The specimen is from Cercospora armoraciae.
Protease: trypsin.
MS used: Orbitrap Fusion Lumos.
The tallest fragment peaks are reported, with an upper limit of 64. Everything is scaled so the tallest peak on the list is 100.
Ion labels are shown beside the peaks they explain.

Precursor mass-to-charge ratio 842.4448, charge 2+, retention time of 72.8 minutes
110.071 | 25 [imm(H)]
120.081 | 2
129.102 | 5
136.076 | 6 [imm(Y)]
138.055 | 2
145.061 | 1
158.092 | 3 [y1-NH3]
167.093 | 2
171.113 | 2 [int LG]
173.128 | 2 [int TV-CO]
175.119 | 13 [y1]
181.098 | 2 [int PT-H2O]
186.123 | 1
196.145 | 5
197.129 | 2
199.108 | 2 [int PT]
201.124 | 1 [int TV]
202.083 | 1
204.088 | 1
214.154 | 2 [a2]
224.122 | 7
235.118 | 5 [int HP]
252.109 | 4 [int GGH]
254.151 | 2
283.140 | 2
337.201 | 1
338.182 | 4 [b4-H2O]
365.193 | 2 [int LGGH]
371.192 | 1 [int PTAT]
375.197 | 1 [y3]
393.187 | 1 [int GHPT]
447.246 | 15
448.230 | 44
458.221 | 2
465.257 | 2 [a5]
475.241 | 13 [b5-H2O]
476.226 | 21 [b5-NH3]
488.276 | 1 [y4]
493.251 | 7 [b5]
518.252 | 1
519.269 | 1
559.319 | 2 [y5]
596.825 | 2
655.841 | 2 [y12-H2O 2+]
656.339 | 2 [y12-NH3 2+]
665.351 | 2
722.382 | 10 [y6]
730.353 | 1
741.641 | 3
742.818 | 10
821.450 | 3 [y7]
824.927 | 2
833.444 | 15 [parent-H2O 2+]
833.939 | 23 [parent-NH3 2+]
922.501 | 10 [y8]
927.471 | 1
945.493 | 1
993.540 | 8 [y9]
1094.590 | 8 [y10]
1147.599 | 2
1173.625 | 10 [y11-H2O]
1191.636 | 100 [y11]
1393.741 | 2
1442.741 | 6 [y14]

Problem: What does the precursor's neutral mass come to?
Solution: 1682.875 Da = 2 × (m/z − 1.00728).

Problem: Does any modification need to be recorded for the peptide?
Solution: Nope.

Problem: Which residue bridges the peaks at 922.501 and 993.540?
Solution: The gap comes to 71.039. The residue that fits is alanine (A), residue mass 71.037.

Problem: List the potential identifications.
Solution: QLGGHPTATVYALAER - 99%

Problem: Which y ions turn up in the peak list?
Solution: y1, y3, y4, y5, y6, y7, y8, y9, y10, y11 and y14.

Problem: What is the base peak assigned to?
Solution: m/z 1191.636, ion y11, the last 11 residues (PTATVYALAER), charge 1+.

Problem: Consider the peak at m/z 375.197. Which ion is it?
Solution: Peak m/z 375.197 -> y3: the last 3 residues (AER), charge 1+.